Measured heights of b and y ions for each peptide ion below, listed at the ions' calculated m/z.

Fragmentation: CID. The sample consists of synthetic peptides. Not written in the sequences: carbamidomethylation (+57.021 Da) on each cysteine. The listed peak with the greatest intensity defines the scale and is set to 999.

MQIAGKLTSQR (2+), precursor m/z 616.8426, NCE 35
175.119 [10] = y1
260.106 [579] = b2
303.178 [30] = y2
366.722 [10] = y6(2+)
371.718 [50] = b7(2+)
373.190 [320] = b3
390.210 [130] = y3
395.233 [50] = y7(2+)
430.751 [90] = y8(2+)
444.228 [100] = b4
487.293 [689] = y9(2+)
491.257 [350] = y4
501.249 [50] = b5
551.322 [170] = y10(2+)
604.341 [480] = y5
629.344 [40] = b6
732.436 [150] = y6
742.428 [160] = b7
789.458 [699] = y7
843.476 [100] = b8
860.495 [999] = y8
930.508 [20] = b9
973.579 [599] = y9
1058.566 [40] = b10
1101.637 [20] = y10

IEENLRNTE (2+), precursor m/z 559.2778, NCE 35
243.134 [649] = b2
249.108 [70] = y2
316.672 [20] = y5(2+)
363.151 [110] = y3
372.177 [160] = b3
373.693 [10] = y6(2+)
435.227 [40] = b7(2+)
438.215 [70] = y7(2+)
486.219 [669] = b4
502.736 [120] = y8(2+)
519.252 [500] = y4
599.304 [70] = b5
632.336 [140] = y5
746.379 [250] = y6
755.405 [210] = b6
869.448 [190] = b7
875.422 [999] = y7
970.495 [80] = b8
1004.464 [90] = y8

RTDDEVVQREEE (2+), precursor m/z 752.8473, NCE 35
258.156 [20] = b2
373.183 [320] = b3
408.198 [20] = b7(2+)
444.725 [20] = y7(2+)
472.228 [30] = b8(2+)
488.210 [879] = b4
509.246 [40] = y8(2+)
550.278 [160] = b9(2+)
562.247 [50] = y4
614.799 [240] = b10(2+)
617.253 [170] = b5
624.273 [60] = y10(2+)
674.797 [50] = y11(2+)
679.321 [779] = b11(2+)
690.305 [130] = y5
716.321 [210] = b6
789.374 [70] = y6
815.389 [210] = b7
888.442 [240] = y7
943.448 [190] = b8
1017.485 [999] = y8
1099.549 [20] = b9
1132.512 [490] = y9
1228.592 [40] = b10
1247.539 [60] = y10
1348.586 [40] = y11

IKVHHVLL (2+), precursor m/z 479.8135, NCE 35
242.186 [40] = b2
245.186 [70] = y2
341.255 [40] = b3
344.254 [20] = y3
357.724 [60] = b6(2+)
359.224 [10] = y6(2+)
414.266 [999] = b7(2+)
423.271 [320] = y7(2+)
615.373 [40] = b5
618.372 [70] = y5
714.441 [120] = b6
717.441 [110] = y6
827.525 [40] = b7
845.536 [20] = y7

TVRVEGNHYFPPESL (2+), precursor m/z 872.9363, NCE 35
445.229 [50] = y4
495.240 [10] = y8(2+)
528.765 [20] = b9(2+)
542.282 [819] = y5
585.336 [50] = b5
602.299 [40] = b10(2+)
642.357 [40] = b6
650.825 [40] = b11(2+)
689.350 [100] = y6
699.352 [20] = b12(2+)
756.400 [40] = b7
763.873 [140] = b13(2+)
772.878 [20] = y13(2+)
807.389 [120] = b14(2+)
822.412 [10] = y14(2+)
852.414 [30] = y7
893.459 [50] = b8
989.473 [30] = y8
1056.522 [160] = b9
1160.537 [20] = y10
1203.591 [999] = b10
1300.643 [20] = b11

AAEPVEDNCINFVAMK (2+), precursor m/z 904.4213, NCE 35
349.190 [50] = y3
448.259 [30] = y4
468.245 [20] = b5
595.327 [30] = y5
597.288 [30] = b6
670.802 [10] = y11(2+)
709.370 [70] = y6
712.315 [20] = b7
720.336 [10] = y12(2+)
768.863 [999] = y13(2+)
822.454 [40] = y7
826.358 [30] = b8
833.384 [100] = y14(2+)
868.903 [30] = y15(2+)
982.485 [40] = y8
986.388 [10] = b9
1096.528 [40] = y9
1099.472 [30] = b10
1211.555 [80] = y10
1213.515 [10] = b11
1340.597 [70] = y11
1360.584 [20] = b12
1439.666 [10] = y12
1459.652 [50] = b13
1530.689 [20] = b14
1536.719 [40] = y13
1661.730 [10] = b15

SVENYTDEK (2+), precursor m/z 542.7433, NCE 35
187.108 [180] = b2
276.155 [60] = y2
316.150 [50] = b3
391.182 [100] = y3
430.193 [30] = b4
449.693 [120] = y7(2+)
492.230 [150] = y4
499.227 [20] = y8(2+)
593.257 [50] = b5
655.293 [100] = y5
694.304 [30] = b6
769.336 [240] = y6
809.331 [80] = b7
898.379 [999] = y7
938.374 [20] = b8

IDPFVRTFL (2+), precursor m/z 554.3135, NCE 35
229.118 [40] = b2
440.258 [999] = y7(2+)
488.766 [70] = b8(2+)
497.771 [40] = y8(2+)
536.319 [40] = y4
572.308 [20] = b5
635.388 [20] = y5
782.456 [10] = y6
879.509 [120] = y7

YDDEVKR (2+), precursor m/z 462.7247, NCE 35
175.119 [160] = y1
266.166 [40] = y4(2+)
279.098 [300] = b2
303.214 [180] = y2
323.680 [999] = y5(2+)
375.669 [20] = b6(2+)
381.193 [410] = y6(2+)
394.124 [170] = b3
402.282 [330] = y3
523.167 [100] = b4
531.325 [290] = y4
622.235 [80] = b5
646.352 [919] = y5
750.330 [10] = b6
761.379 [290] = y6

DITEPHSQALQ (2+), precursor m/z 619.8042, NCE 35
229.118 [100] = b2
260.160 [80] = y2
330.166 [80] = b3
331.198 [50] = y3
459.209 [120] = b4
490.228 [30] = b9(2+)
505.749 [679] = y9(2+)
546.288 [330] = y5
556.261 [20] = b5
562.291 [190] = y10(2+)
683.347 [20] = y6
693.320 [20] = b6
780.400 [609] = y7
908.411 [100] = b8
909.442 [220] = y8
979.448 [270] = b9
1010.490 [260] = y9
1092.532 [999] = b10

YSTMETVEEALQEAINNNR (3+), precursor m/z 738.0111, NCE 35
251.103 [51] = b2
289.162 [102] = y2
315.670 [68] = y5(2+)
351.188 [51] = y6(2+)
352.150 [17] = b3
403.205 [254] = y3
415.709 [51] = y7(2+)
479.739 [119] = y8(2+)
483.191 [68] = b4
517.248 [999] = y4
536.281 [119] = y9(2+)
571.799 [186] = y10(2+)
612.233 [220] = b5
630.332 [762] = y5
636.321 [169] = y11(2+)
700.842 [322] = y12(2+)
701.369 [728] = y6
713.281 [254] = b6
750.376 [51] = y13(2+)
800.900 [85] = y14(2+)
812.349 [322] = b7
830.411 [423] = y7
865.421 [152] = y15(2+)
930.941 [68] = y16(2+)
941.392 [237] = b8
958.470 [271] = y8
981.465 [220] = y17(2+)
1024.981 [68] = y18(2+)
1070.435 [152] = b9
1071.554 [85] = y9
1141.472 [305] = b10
1142.591 [186] = y10
1254.556 [152] = b11
1271.634 [17] = y11
1382.614 [34] = b12
1511.657 [34] = b13
1582.694 [34] = b14

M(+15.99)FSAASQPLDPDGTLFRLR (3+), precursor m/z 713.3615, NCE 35
295.111 [150] = b2
296.190 [30] = y4(2+)
382.143 [60] = b3
431.767 [120] = y7(2+)
453.180 [30] = b4
524.217 [70] = b5
537.806 [320] = y9(2+)
595.320 [40] = y10(2+)
611.249 [30] = b6
651.862 [10] = y11(2+)
700.388 [629] = y12(2+)
704.457 [50] = y5
739.308 [60] = b7
764.418 [130] = y13(2+)
807.934 [529] = y14(2+)
843.452 [500] = y15(2+)
862.526 [30] = y7
878.971 [629] = y16(2+)
922.487 [999] = y17(2+)
982.483 [20] = b18(2+)
996.021 [70] = y18(2+)
1064.472 [50] = b10
1074.605 [60] = y9

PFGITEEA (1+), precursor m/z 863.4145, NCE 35
245.128 [20] = b2
302.150 [180] = b3
415.234 [430] = b4
449.188 [50] = y4
516.282 [230] = b5
562.272 [20] = y5
619.293 [90] = y6
645.324 [509] = b6
766.362 [80] = y7
774.367 [999] = b7

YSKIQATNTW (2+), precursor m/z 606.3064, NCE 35
205.097 [280] = y1
251.103 [100] = b2
306.145 [360] = y2
379.198 [190] = b3
420.188 [280] = y3
453.738 [40] = b8(2+)
481.259 [80] = y8(2+)
492.282 [440] = b4
504.261 [420] = b9(2+)
521.235 [380] = y4
524.775 [20] = y9(2+)
592.273 [919] = y5
620.340 [999] = b5
691.377 [679] = b6
720.331 [350] = y6
792.425 [599] = b7
833.415 [240] = y7
906.468 [290] = b8
961.510 [280] = y8
1007.516 [809] = b9
1048.542 [60] = y9